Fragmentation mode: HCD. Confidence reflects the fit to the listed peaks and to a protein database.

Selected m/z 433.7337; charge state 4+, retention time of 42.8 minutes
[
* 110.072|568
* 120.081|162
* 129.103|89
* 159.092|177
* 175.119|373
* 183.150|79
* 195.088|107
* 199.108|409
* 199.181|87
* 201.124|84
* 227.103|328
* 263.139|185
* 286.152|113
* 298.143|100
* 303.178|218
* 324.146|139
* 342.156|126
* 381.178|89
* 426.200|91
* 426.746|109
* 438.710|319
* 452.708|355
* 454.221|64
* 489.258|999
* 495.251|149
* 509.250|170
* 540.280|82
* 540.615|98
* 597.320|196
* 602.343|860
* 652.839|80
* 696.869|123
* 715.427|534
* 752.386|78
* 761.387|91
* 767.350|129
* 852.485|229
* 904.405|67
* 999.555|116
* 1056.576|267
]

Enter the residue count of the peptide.
It contains 14 residues.

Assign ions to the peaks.
  175.119 y1
  303.178 y2
  489.258 y3
  602.343 y4
  715.427 y5
  852.485 y6
  426.746 y6^2+
  999.555 y7
  1056.576 y8
  597.320 y9^2+
  696.869 y11^2+
  761.387 y12^2+
  540.280 y13^3+
  509.250 b9^2+
  286.152 y2-NH3
  652.839 y10-NH3^2+
  752.386 y12-H2O^2+
  183.150 a2
  195.088 int HG
  199.108 int PE-CO
  227.103 int PE
  342.156 int HGF
  426.200 int PEAQ
  110.072 immonium H
  120.081 immonium F
  159.092 immonium W
  540.615 y13^3+ isotope

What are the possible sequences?
LPEAQHGFHLLWQR
ID confidence: 0.99

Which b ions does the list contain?
b9.

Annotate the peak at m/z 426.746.
Peak m/z 426.746 -> y6^2+: the last 6 residues (HLLWQR), charge 2+.

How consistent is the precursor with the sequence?
The theoretical m/z is 433.7324, which gives an error of +3.0 ppm.